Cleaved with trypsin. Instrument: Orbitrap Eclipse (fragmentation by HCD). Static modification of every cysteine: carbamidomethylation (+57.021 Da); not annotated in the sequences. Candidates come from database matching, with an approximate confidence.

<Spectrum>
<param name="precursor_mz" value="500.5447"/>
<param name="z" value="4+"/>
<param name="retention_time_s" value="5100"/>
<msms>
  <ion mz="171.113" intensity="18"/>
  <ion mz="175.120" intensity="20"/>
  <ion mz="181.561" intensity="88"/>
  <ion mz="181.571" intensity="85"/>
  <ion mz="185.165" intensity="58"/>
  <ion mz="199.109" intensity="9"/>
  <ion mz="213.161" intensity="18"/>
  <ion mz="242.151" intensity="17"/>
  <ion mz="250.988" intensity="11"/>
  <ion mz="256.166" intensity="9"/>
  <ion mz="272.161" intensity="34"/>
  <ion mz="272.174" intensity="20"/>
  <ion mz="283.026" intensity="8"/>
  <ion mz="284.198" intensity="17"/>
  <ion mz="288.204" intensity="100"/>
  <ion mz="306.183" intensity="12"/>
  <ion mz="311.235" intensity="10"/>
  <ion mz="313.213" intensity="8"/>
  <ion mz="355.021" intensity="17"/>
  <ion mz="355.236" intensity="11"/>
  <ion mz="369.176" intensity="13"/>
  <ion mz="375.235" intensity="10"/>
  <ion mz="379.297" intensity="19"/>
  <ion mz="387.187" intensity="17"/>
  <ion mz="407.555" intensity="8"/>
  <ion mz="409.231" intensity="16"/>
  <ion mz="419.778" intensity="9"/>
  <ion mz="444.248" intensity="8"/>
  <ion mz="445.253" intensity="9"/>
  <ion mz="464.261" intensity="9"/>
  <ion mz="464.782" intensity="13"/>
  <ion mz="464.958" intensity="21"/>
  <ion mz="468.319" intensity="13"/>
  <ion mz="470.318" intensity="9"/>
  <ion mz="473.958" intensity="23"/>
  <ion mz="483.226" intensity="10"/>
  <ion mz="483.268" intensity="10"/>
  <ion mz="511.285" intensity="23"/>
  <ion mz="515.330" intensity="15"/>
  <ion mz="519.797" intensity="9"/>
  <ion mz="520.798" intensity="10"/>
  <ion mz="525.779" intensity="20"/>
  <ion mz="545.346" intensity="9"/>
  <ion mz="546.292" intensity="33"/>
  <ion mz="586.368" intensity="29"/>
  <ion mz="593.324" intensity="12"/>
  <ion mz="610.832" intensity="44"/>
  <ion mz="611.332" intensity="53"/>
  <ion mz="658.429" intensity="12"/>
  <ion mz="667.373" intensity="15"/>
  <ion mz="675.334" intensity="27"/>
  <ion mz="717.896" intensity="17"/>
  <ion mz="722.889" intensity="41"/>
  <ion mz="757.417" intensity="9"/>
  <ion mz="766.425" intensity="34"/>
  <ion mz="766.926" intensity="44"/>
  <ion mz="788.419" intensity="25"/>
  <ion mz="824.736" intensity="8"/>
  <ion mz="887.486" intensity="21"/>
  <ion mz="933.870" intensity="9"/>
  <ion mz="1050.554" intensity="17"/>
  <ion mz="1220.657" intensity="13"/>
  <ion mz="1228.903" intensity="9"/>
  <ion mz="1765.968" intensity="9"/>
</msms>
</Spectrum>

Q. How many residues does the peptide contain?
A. The peptide is 17 residues long.

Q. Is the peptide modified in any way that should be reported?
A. Yes, the peptide is modified: acetylation on K9.

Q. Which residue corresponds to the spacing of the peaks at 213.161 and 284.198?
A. Observed 71.037, residue mass 71.037, matched to alanine (A).

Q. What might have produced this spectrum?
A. IVAALPTIK[+42.0106]YVLEHHPR (99%)

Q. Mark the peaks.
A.
  185.165 a2
  611.332 y9²⁺+i
  610.832 y9²⁺
  766.926 y12²⁺+i
  766.425 y12²⁺
  546.292 y4
  675.334 y5
  788.419 y6
  511.285 y12³⁺
  887.486 y7
  525.779 y8²⁺
  175.120 y1
  272.174 y2
  213.161 b2
  242.151 internal-VAA
  1050.554 y8
  284.198 b3
  717.896 y11²⁺
  409.231 y3
  667.373 y10²⁺
  1220.657 y9
  468.319 b5
  355.236 b4
  256.166 internal-AAL
  445.253 y10³⁺
  757.417 y12-H2O²⁺
  444.248 y7²⁺
  407.555 y9³⁺